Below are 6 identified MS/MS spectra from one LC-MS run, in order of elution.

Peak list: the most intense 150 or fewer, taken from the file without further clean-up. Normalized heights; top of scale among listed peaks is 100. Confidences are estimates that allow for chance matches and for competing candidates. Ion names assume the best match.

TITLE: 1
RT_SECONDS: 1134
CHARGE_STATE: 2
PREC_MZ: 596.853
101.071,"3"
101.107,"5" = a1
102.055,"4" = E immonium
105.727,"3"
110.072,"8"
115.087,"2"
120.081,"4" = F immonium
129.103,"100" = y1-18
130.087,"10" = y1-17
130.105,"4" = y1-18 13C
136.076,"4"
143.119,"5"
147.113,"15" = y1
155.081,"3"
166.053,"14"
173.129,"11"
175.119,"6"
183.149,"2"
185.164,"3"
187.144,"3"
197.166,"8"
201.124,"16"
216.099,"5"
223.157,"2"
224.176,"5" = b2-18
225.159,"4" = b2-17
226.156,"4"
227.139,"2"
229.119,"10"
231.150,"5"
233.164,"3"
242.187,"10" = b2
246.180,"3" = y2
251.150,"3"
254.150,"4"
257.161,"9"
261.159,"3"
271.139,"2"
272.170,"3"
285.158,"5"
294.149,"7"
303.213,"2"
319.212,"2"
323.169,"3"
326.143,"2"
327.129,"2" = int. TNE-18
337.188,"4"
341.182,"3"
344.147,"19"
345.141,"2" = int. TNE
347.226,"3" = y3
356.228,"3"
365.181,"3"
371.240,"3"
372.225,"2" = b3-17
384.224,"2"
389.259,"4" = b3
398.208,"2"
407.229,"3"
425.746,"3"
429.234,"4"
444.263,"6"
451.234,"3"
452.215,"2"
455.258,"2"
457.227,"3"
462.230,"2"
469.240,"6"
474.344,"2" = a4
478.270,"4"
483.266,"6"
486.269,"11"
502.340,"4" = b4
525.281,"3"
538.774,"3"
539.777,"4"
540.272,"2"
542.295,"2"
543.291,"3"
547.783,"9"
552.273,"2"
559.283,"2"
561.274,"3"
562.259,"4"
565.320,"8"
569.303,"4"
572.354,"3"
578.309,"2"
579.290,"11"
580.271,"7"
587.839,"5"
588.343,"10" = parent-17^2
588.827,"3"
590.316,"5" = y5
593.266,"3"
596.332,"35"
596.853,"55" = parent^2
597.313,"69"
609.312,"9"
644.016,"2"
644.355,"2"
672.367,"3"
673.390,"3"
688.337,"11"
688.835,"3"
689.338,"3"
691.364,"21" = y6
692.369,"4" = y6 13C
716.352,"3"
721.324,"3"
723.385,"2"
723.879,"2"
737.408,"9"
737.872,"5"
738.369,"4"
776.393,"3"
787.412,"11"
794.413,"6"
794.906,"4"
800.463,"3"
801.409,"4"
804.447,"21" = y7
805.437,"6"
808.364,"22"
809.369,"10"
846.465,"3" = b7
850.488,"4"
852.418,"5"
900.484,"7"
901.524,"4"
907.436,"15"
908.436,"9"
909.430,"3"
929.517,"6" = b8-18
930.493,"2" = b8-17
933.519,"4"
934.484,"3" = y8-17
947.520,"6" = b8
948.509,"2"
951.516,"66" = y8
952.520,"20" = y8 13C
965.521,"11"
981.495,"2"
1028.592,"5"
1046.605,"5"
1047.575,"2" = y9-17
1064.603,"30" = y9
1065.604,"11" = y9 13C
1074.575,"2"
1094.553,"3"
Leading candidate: KLFLTNETVK
Reliability: 0.99
Lower-ranked matches: none in contention
Looks chimeric with: VEDIKMALKM(+15.99) (2+, m/z 597.32): 166.053 is y1, 229.119 is b2, 294.149 is y2, 344.147 is b3, 457.227 is b4, 478.270 is y4, 609.312 is y5, 737.408 is y6, 850.488 is y7, 900.484 is b8, 965.521 is y8

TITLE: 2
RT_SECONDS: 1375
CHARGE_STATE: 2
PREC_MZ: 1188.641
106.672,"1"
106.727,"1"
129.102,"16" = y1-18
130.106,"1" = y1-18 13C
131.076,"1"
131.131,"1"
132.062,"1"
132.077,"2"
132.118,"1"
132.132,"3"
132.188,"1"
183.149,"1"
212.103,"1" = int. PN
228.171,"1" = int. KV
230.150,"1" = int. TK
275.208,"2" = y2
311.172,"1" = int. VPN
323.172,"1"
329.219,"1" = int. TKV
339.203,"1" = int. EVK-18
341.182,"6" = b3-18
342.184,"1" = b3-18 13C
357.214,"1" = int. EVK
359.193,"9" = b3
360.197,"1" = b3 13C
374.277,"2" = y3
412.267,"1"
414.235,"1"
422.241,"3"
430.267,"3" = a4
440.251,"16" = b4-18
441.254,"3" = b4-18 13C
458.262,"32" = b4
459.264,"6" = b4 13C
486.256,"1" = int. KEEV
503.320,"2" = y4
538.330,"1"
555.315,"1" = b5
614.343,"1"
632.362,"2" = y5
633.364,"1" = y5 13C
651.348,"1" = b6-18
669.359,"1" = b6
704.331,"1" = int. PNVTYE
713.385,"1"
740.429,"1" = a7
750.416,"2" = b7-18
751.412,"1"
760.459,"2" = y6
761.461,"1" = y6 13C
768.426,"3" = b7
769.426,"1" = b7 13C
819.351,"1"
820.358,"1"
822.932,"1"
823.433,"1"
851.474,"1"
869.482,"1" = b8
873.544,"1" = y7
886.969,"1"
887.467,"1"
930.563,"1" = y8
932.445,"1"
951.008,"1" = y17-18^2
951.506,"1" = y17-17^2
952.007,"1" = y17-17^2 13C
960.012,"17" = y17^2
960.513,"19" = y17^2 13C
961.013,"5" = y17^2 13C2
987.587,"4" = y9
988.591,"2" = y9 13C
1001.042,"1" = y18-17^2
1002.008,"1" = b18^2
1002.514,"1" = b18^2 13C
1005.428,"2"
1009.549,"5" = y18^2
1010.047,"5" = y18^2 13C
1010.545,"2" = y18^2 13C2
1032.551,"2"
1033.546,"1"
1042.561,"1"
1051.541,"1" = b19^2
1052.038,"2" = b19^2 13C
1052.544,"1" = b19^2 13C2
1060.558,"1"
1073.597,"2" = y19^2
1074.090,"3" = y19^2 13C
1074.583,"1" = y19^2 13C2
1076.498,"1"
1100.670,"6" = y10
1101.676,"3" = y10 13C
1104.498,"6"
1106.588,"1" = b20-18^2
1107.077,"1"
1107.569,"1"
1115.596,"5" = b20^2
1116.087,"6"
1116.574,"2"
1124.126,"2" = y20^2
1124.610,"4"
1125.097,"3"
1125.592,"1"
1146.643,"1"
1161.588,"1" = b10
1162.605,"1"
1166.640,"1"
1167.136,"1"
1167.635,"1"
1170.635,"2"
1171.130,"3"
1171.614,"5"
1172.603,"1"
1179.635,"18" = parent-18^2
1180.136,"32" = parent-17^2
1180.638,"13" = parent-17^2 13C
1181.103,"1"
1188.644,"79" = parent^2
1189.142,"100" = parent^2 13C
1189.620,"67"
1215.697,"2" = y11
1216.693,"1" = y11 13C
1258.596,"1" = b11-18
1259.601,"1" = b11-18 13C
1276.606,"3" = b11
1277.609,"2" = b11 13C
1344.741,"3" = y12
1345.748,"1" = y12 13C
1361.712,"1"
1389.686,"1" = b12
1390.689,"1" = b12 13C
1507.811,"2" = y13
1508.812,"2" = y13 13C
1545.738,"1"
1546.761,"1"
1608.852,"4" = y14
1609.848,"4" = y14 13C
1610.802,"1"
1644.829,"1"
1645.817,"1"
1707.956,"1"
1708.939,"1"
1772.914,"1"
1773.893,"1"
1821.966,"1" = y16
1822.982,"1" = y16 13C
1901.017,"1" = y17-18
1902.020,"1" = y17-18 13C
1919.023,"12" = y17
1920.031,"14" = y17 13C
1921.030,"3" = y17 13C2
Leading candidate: ETKVPNVTYEDIGGLKEEVKK
Reliability: 0.99
Lower-ranked matches: none in contention

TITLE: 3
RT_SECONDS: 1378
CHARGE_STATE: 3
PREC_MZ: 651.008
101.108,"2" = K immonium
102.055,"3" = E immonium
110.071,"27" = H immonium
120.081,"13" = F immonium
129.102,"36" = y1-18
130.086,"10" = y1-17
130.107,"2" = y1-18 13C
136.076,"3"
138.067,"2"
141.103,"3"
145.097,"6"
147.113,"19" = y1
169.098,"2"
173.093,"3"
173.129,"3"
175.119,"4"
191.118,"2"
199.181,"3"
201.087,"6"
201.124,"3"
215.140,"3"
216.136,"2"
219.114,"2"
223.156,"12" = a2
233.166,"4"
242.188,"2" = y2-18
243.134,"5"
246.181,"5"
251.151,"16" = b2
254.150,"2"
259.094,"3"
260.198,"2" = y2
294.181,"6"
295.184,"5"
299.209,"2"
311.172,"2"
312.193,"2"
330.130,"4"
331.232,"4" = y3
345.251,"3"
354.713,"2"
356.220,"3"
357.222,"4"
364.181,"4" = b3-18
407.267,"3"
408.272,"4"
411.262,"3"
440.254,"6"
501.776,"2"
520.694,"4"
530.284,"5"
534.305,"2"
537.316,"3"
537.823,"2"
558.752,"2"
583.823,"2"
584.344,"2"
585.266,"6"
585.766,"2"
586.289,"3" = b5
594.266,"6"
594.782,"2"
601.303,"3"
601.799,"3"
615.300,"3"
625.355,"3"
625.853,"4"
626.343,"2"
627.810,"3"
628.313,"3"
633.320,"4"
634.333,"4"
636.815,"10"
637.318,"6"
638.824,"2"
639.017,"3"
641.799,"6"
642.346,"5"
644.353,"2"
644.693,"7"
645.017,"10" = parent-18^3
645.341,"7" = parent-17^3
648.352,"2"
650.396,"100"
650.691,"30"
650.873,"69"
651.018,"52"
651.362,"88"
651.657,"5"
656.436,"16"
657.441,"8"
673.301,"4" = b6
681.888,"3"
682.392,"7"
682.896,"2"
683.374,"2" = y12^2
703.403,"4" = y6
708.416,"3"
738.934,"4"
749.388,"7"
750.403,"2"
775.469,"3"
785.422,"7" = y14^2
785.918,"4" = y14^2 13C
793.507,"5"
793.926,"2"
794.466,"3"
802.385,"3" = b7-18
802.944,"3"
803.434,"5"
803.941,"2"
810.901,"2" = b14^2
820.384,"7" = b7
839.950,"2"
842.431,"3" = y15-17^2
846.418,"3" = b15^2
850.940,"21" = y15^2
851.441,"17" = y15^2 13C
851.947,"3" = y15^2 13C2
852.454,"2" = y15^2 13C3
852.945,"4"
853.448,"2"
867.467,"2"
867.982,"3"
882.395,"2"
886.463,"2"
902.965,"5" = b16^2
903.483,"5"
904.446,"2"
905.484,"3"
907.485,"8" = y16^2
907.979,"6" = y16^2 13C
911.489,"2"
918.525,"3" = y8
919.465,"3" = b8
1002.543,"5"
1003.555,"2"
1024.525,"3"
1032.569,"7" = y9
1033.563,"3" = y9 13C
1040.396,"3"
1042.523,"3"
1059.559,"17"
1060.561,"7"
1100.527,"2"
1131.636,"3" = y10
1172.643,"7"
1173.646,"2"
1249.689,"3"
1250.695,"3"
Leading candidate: HLMGFSFVNSKKEDALK
Reliability: 0.99
Lower-ranked matches: none in contention

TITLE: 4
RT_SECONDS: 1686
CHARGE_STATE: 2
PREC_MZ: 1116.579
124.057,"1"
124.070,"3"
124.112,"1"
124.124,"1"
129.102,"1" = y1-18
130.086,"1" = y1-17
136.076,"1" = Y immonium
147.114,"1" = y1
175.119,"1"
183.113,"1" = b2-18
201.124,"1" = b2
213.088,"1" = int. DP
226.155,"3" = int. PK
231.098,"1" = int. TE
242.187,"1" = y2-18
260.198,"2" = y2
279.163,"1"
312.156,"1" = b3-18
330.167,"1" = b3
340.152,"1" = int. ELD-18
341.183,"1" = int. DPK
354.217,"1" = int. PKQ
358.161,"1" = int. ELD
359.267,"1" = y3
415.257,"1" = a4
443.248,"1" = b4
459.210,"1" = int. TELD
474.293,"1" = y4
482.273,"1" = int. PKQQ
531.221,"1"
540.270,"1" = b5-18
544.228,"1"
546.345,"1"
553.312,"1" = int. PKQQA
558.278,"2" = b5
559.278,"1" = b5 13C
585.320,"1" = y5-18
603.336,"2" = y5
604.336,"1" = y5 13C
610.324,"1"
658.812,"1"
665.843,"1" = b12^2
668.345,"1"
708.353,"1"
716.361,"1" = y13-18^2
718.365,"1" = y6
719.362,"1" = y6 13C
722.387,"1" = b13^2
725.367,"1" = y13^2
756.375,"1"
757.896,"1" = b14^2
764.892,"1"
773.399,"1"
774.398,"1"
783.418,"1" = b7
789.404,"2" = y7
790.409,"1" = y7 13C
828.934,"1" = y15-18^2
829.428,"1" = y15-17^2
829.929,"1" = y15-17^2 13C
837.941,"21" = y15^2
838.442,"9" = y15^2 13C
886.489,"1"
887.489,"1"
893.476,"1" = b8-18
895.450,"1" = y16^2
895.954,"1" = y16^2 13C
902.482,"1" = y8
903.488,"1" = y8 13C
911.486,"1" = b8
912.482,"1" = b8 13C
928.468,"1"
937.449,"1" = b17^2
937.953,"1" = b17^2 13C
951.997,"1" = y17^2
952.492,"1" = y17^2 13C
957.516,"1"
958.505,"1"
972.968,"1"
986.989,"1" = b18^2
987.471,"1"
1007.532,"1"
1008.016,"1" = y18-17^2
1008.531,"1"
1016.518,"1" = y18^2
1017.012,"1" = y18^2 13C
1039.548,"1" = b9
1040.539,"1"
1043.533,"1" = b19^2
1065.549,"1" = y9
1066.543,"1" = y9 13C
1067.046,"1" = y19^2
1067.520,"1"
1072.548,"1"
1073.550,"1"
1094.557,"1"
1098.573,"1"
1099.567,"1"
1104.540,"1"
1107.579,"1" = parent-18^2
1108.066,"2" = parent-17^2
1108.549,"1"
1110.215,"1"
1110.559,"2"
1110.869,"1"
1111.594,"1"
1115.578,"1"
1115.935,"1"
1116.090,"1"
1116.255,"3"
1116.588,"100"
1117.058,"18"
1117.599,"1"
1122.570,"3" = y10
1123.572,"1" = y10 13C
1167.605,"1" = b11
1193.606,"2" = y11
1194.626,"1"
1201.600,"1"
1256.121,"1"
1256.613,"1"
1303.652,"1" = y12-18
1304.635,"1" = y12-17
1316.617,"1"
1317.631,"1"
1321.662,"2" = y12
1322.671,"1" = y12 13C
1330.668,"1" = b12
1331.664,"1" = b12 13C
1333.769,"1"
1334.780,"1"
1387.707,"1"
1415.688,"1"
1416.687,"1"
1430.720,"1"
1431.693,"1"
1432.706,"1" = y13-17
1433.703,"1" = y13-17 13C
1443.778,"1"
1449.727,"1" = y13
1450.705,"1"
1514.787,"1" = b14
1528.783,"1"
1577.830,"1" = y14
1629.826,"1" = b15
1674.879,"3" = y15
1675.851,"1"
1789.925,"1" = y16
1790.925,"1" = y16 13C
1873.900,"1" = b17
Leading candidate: VTELDPKQQAGYLADEDVLK
Reliability: 0.99
Lower-ranked matches: none in contention

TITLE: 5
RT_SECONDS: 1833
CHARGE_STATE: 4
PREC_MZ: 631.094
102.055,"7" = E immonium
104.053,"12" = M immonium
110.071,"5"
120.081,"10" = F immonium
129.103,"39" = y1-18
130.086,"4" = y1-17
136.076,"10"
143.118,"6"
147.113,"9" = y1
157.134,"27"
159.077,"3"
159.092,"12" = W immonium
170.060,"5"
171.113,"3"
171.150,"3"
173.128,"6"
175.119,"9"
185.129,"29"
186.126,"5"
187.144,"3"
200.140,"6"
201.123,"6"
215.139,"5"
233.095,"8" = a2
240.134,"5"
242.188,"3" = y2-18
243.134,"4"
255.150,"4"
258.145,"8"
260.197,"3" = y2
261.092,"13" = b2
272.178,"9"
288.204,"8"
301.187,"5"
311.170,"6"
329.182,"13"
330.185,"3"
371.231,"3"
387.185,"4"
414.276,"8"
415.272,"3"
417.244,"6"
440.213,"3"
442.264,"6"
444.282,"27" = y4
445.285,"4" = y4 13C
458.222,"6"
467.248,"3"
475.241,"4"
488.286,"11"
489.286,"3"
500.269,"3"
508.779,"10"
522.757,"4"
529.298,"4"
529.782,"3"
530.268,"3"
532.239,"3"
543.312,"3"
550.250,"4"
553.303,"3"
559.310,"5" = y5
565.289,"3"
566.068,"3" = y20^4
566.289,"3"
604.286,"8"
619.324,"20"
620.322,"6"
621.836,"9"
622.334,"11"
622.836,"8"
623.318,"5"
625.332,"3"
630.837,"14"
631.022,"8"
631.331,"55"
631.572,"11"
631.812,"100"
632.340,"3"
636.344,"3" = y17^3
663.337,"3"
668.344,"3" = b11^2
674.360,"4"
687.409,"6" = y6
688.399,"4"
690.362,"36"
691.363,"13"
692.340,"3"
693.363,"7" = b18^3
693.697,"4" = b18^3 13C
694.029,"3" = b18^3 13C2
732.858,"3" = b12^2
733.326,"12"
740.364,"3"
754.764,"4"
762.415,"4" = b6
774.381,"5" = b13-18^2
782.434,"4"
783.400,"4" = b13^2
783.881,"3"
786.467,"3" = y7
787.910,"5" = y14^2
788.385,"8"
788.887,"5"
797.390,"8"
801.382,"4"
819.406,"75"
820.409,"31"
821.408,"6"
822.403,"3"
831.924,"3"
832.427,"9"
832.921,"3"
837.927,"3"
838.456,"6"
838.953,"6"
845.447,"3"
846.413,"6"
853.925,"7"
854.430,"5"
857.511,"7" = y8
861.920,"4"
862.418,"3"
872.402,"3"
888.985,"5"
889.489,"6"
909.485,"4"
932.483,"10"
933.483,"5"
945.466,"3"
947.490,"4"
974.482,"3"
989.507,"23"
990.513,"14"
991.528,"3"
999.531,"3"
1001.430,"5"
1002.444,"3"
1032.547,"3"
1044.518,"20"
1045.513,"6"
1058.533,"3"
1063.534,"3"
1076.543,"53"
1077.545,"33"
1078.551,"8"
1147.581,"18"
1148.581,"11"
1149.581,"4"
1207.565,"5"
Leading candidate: MEIKLFGKWDSETVAVKDPSLK
Reliability: 0.99
Lower-ranked matches: none in contention
Looks chimeric with: IASGIEAMAELR (2+, m/z 630.84): 175.119 is y1, 185.129 is b2, 288.204 is y2, 329.182 is b4, 417.244 is y3, 488.286 is y4, 619.324 is y5, 690.362 is y6, 819.406 is y7, 989.507 is y9, 1076.543 is y10, 1147.581 is y11

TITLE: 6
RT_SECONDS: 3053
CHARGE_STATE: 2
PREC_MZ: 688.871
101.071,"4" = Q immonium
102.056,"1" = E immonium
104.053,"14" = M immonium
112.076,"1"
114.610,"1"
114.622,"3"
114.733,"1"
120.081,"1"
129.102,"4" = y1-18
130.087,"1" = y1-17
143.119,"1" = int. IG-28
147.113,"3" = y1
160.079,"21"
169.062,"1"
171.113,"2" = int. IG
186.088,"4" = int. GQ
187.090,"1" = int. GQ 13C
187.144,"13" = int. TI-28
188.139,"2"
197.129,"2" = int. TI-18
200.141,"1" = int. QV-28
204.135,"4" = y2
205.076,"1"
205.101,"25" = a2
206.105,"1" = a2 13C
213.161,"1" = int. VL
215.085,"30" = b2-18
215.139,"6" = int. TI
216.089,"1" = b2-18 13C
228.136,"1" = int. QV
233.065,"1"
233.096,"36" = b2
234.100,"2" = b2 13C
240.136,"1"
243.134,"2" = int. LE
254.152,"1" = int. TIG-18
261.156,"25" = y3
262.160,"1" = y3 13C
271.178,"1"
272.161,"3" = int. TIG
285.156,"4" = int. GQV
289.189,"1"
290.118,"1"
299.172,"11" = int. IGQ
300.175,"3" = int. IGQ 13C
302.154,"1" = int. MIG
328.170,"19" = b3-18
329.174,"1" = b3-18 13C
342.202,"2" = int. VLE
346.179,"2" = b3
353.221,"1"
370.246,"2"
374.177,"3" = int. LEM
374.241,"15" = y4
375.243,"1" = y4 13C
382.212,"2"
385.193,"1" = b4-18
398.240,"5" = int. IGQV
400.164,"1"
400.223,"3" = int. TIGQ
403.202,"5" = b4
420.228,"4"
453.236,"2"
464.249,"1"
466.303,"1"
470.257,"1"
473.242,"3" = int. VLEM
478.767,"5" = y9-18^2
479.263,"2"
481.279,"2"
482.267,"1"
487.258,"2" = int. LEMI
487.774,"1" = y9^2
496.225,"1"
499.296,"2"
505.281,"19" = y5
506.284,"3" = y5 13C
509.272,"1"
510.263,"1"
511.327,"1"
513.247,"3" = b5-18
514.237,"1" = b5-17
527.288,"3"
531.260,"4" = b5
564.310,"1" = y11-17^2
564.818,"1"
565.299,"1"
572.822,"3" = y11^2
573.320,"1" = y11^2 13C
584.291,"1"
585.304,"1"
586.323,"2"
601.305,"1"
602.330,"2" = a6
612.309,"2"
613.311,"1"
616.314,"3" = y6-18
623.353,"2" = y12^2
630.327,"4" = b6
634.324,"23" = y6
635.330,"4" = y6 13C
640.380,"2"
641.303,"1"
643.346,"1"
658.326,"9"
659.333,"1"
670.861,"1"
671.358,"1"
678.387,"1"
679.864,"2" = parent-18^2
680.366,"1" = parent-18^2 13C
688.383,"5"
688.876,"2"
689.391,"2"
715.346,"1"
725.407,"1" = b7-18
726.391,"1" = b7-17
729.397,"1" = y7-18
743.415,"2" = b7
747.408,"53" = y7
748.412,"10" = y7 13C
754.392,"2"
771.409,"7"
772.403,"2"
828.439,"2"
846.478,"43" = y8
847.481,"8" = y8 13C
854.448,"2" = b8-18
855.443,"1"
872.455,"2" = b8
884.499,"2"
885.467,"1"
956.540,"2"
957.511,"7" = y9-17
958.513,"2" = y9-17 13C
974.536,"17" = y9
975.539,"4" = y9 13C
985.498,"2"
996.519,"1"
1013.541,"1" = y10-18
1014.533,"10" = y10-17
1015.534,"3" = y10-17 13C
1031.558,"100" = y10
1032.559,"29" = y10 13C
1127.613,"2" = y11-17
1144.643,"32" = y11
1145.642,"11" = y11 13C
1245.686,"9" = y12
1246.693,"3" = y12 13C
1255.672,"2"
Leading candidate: MTIGQVLEMIGGK
Reliability: 0.99
Lower-ranked matches: none in contention

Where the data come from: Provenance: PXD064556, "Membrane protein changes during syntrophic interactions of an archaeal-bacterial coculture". Species in the dataset: Nitratidesulfovibrio vulgaris str. Hildenborough and Methanococcus maripaludis S2. Conditions of this sample: treatment: monoculture; material: whole cells; medium: CCMA medium, anaerobic, 37 °C; time: stationary phase. enzyme=trypsin. Note that the data were acquired on Orbitrap Exploris 480 with HCD fragmentation.